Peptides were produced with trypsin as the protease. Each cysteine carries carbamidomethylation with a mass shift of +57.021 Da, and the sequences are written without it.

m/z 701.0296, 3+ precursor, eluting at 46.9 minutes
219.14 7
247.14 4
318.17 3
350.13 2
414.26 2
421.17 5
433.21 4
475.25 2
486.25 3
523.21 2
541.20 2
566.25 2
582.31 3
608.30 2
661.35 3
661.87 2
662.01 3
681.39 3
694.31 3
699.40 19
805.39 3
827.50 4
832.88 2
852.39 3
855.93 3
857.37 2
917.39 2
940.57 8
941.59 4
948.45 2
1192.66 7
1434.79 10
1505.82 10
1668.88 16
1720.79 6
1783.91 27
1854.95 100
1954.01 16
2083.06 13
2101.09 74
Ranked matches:
  FVADYALEHDIKPVGAEVK: 0.99
Theoretical neutral mass: 2100.0892 Da | Mass error: -10.5 ppm | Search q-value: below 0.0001 | Precursor neutral mass: 2100.067 Da | Stretches of unproven order: H9-D10, P13-K19
Fragment assignments:
b3: 318.17
y8^2: 414.26
internal ADYA: 421.17
b4: 433.21
y5-NH3: 486.25
y12^2: 661.35
y7-H2O: 681.39
y7: 699.40
y8: 827.50
y9: 940.57
y11: 1192.66
y13: 1434.79
y14: 1505.82
y15: 1668.88
y16: 1783.91
y17: 1854.95
y18: 1954.01
precursor: 2101.09